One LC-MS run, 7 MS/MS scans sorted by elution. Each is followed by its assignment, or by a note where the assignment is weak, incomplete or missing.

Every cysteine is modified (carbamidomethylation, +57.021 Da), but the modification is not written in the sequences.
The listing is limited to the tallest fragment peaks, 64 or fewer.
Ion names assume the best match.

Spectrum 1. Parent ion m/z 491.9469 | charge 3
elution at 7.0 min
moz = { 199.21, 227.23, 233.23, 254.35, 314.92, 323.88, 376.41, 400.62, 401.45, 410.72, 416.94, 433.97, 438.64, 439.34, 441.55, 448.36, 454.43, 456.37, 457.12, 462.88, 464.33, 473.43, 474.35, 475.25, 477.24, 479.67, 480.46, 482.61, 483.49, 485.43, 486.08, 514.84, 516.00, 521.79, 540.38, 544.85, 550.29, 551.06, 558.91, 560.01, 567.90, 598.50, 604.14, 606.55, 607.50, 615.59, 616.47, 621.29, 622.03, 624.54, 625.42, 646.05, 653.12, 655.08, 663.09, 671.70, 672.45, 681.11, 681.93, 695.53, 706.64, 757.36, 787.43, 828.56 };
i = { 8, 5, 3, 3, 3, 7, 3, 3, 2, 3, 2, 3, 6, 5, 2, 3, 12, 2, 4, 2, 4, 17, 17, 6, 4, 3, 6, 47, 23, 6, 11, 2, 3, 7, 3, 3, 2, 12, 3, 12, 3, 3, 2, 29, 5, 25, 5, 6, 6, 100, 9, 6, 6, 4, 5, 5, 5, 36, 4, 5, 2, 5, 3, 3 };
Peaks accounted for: {"y10²⁺": 624.54, "y11²⁺": 681.11, "y10-H2O²⁺": 615.59, "y9-H2O²⁺": 551.06, "y9²⁺": 560.01, "y11³⁺": 454.43, "prec-H2O³⁺": 486.08, "a2": 199.21, "b2": 227.23, "y2": 233.23, "b7": 828.56}
Likeliest peptide: LIEKTNEERKTL
Probability: 0.99
Mods: none; Precursor neutral mass: 1472.819 Da

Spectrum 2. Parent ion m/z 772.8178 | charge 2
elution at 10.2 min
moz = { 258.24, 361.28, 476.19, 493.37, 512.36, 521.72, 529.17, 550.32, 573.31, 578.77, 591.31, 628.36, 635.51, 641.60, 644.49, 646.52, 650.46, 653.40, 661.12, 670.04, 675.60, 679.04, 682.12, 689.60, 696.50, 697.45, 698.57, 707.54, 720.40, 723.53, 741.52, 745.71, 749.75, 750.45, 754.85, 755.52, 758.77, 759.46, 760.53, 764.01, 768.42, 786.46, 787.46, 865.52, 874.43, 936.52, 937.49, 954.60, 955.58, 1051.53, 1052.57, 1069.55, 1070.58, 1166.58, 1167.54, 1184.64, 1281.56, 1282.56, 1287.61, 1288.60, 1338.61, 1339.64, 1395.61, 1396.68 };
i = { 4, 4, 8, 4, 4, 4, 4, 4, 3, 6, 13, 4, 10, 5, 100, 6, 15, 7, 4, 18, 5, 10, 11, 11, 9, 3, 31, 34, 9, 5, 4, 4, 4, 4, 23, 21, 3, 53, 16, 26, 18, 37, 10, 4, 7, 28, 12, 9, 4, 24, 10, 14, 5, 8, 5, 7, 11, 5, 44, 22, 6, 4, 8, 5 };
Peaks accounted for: {"y12²⁺": 644.49, "y8": 759.46, "y12": 1287.61, "b6": 786.46, "b13²⁺": 707.54, "b13-H2O²⁺": 698.57, "b8-H2O": 936.52, "prec-H2O²⁺": 764.01, "b9-H2O": 1051.53, "y12 iso1": 1288.60, "b6-H2O": 768.42, "y8 iso1": 760.53, "b11²⁺": 650.46, "b9": 1069.55, "y6": 591.31, "b11-H2O": 1281.56, "b6 iso1": 787.46, "y12-H2O²⁺": 635.51, "b12²⁺": 679.04, "b9-H2O iso1": 1052.57, "b8": 954.60, "y5": 476.19, "b13-H2O": 1395.61, "b10-H2O": 1166.58, "b5-H2O": 653.40, "y9": 874.43, "b10": 1184.64, "b12-H2O": 1338.61, "b9 iso1": 1070.58, "b8 iso1": 955.58, "y8-H2O": 741.52, "b2": 258.24, "b4-H2O": 493.37, "y4": 361.28, "b7-H2O": 865.52, "y6-H2O": 573.31}
Likeliest peptide: EQPRCDPADDDGGL
Probability: 0.99
Mods: only the fixed ones; Precursor neutral mass: 1543.621 Da

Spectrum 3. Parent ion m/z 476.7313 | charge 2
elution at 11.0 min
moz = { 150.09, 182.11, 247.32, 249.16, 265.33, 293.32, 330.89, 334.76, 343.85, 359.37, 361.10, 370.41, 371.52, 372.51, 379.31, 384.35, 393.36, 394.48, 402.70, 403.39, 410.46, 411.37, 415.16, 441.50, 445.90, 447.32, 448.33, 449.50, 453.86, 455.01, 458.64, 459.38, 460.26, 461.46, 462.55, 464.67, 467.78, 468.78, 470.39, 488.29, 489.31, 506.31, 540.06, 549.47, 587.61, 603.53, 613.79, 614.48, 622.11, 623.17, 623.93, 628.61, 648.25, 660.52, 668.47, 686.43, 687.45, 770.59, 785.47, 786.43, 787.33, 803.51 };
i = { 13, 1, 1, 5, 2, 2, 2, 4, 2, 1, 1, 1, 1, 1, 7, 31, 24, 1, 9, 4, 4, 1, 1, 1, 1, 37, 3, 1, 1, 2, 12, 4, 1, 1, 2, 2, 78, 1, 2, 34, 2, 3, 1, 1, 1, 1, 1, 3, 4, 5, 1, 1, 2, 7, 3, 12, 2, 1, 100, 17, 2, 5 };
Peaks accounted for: {"b7-H2O": 785.47, "prec-H2O²⁺": 467.78, "y4": 447.32, "b4-H2O": 488.29, "b7-H2O²⁺": 393.36, "y1": 150.09, "b6-H2O": 686.43, "y6": 660.52, "y2": 249.16, "b7": 803.51, "y7-H2O²⁺": 403.39, "y4 iso1": 448.33, "b4": 506.31, "y6²⁺": 330.89}
Likeliest peptide: EYGRPTVM
Probability: 0.98
Mods: none; Precursor neutral mass: 951.448 Da

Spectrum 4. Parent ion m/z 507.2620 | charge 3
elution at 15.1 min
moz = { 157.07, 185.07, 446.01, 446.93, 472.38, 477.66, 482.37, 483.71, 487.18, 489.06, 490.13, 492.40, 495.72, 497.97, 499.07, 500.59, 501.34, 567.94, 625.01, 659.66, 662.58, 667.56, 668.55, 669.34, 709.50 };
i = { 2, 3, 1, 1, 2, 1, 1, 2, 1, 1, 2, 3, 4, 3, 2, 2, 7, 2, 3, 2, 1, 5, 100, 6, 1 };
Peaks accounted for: {"y11²⁺": 668.55, "prec-H2O³⁺": 501.34, "y10²⁺": 625.01, "b2": 185.07, "y9²⁺": 567.94, "y12³⁺": 483.71, "a2": 157.07}
Likeliest peptide: AISNIEVIGRCKC
Probability: 0.90
Mods: only the fixed ones; Precursor neutral mass: 1518.764 Da

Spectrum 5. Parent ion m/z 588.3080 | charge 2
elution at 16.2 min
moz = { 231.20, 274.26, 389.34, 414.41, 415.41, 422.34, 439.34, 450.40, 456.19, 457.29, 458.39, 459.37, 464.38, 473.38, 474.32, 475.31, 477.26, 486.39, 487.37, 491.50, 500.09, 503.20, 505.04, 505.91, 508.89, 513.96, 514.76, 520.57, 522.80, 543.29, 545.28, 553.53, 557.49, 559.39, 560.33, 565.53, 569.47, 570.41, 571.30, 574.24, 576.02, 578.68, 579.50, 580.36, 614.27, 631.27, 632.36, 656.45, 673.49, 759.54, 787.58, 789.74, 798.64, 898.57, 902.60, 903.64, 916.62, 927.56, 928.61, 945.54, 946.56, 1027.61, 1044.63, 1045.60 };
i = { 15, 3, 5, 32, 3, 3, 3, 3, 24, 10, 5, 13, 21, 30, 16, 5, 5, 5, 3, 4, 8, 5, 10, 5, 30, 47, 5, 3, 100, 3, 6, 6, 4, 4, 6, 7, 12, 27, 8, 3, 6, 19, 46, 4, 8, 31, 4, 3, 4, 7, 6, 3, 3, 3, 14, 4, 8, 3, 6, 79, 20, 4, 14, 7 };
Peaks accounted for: {"b10²⁺": 522.80, "b9": 945.54, "prec-H2O²⁺": 579.50, "b6": 631.27, "b9²⁺": 473.38, "b9 iso1": 946.56, "y2": 231.20, "y9": 902.60, "b10": 1044.63, "b6-NH3": 614.27, "b7": 759.54, "b10 iso1": 1045.60, "y8": 787.58, "b5": 560.33, "b3": 389.34, "b4": 503.20, "b4-NH3": 486.39, "y7": 673.49, "b10-NH3": 1027.61, "b6 iso1": 632.36, "y9 iso1": 903.64, "b5-NH3": 543.29, "b9-H2O": 927.56, "y7-NH3": 656.45, "b2": 274.26}
Likeliest peptide: CLDNGAKSVVL
Probability: 0.99
Mods: only the fixed ones; Precursor neutral mass: 1174.601 Da

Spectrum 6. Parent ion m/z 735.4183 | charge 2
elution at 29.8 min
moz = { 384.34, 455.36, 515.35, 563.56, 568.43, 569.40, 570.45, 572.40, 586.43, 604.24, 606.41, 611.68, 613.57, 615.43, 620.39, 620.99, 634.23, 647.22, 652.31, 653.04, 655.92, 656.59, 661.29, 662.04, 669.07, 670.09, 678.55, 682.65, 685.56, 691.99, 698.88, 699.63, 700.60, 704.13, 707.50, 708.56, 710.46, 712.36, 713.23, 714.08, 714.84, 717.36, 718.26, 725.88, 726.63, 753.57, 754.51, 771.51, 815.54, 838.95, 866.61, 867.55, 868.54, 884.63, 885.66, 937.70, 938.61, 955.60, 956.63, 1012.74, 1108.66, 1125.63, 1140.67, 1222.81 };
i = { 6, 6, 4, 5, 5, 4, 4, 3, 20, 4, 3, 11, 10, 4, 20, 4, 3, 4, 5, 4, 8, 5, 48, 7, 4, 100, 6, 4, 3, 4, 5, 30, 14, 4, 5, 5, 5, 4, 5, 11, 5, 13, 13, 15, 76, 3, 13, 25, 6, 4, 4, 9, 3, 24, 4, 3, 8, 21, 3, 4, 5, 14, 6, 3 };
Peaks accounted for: {"b14²⁺": 670.09, "prec-H2O²⁺": 726.63, "y7": 699.63, "b8": 771.51, "b9": 884.63, "b10": 955.60, "b13²⁺": 620.39, "y6": 586.43, "y7 iso1": 700.60, "b12": 1125.63, "b8-NH3": 754.51, "b9-NH3": 867.55, "b10-NH3": 938.61, "y6-H2O": 568.43, "b12-NH3": 1108.66, "b9-H2O": 866.61, "y5": 515.35, "b9 iso1": 885.66, "b11": 1012.74, "b6": 615.43, "b8-H2O": 753.57, "b13-NH3": 1222.81, "b10 iso1": 956.63, "b9-NH3 iso1": 868.54}
Likeliest peptide: QATKDAGVIAGLNVL
Probability: 0.99
Mods: none; Precursor neutral mass: 1468.822 Da

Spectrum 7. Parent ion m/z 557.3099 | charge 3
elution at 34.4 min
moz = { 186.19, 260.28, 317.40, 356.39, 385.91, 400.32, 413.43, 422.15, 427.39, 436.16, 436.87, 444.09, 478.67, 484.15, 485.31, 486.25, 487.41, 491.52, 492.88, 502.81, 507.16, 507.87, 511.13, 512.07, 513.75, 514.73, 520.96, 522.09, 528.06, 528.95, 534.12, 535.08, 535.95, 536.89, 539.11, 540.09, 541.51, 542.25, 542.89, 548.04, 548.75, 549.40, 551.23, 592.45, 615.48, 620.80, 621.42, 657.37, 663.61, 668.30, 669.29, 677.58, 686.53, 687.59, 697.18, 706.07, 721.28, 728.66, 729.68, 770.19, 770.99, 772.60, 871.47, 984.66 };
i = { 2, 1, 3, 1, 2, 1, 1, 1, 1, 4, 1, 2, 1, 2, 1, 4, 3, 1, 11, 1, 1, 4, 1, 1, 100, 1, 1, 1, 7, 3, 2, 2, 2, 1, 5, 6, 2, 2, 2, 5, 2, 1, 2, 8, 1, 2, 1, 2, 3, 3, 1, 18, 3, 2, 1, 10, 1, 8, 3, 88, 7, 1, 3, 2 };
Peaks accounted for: {"b15³⁺": 513.75, "b15²⁺": 770.19, "b13²⁺": 677.58, "b9²⁺": 492.88, "b14²⁺": 706.07, "b11²⁺": 592.45, "y3": 317.40, "b8": 871.47, "y7": 686.53, "b6": 657.37, "b12²⁺": 620.80}
Likeliest peptide: N(deam)GKNIEDVIAQGIGKL
Probability: 0.80
Runners-up: NGKN(deam)IEDVIAQGIGKL (0.15)
Precursor neutral mass: 1668.908 Da

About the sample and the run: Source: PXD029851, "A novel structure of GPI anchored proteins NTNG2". The sample is from Homo sapiens. The study examines which ethanolamine-phosphate on the GPI glycan (on the second or third mannose) bridges the GPI-anchored protein NTNG2. HA-tagged NTNG2 expressed in Expi293F cells was released by PI-PLC, purified, and its C-terminal GPI-linked peptide was characterised by LC-MS/MS. A single run is deposited. HA-NTNG2 expressed in Expi293F cells, released by PI-PLC, affinity-purified, SDS-PAGE, in-gel chymotrypsin digestion; nano reversed-phase C18 LC-MS/MS on LTQ Orbitrap Velos. Sample conditions: strain: Expi293F; material: purified protein from PI-PLC-released cell supernatant; genotype: transient expression of HA-NTNG2; extract: HA affinity purification, in-gel chymotrypsin digest. Enzyme: chymotrypsin. Recorded on LTQ Orbitrap Velos. Fragment masses are of low resolution, good to about 0.5 m/z.